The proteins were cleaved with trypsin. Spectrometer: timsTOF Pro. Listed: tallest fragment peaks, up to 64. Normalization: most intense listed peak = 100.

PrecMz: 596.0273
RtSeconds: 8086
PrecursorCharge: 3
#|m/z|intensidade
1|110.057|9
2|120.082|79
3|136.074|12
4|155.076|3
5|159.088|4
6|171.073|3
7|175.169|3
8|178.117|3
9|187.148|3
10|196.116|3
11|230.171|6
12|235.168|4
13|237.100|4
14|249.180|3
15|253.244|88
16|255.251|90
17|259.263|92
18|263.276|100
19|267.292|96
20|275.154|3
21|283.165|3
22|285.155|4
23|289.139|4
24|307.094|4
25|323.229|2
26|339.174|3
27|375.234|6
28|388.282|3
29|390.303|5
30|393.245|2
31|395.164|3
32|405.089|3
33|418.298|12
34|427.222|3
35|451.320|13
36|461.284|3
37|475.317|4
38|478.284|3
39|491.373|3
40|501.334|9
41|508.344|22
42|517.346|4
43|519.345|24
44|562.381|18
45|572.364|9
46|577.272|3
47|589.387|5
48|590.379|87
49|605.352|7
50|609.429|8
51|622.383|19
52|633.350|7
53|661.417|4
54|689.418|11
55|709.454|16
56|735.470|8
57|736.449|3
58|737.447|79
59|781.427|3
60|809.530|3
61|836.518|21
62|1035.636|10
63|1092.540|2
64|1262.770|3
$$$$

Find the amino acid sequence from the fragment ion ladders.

Precursor neutral mass is 1785.060 Da (m/z 596.0273, charge state 3+).

The y ions, taken from the C-terminus, build up from water plus a proton (19.018):
y1 451.320: +432.302 = K(+304.21)
y2 508.344: +57.024 = G
y3 622.383: +114.039 = N
y4 735.470: +113.087 = L/I
Remainder from the last y ion to MH+: 1050.60 = an unresolved gap

Reading the b ions from the N-terminus, with a proton (1.007) as the start:
b1 418.298: +417.291 = L/I with the terminal +304.21
b2 519.345: +101.047 = T
b3 590.379: +71.034 = A
b4 737.447: +147.068 = F
b5 836.518: +99.071 = V

Between the cleavages of b 836.518 and y 735.470, by the precursor mass: 215.09 = a gap that fits N + T, or Q + S (order open)

The steps fix [TMTpro]-LTAFV[215.09]LNGK[TMTpro], where a mass stands for residues that they leave open. Read L as L or I.

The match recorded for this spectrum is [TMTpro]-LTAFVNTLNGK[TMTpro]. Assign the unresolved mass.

215.09: NT, 215.091 by calculation
Peptide mass: 1785.065 Da (calculated).

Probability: 99%
Ion assignments: {"imm. F": 120.082, "internal LNG": 285.155, "a1": 390.303, "b1": 418.298, "y1": 451.320, "b2-H2O": 501.334, "y2": 508.344, "b2": 519.345, "a3": 562.381, "b3-H2O": 572.364, "b3": 590.379, "y3-NH3": 605.352, "y3": 622.383, "a4": 709.454, "y4": 735.470, "b4": 737.447, "b5": 836.518}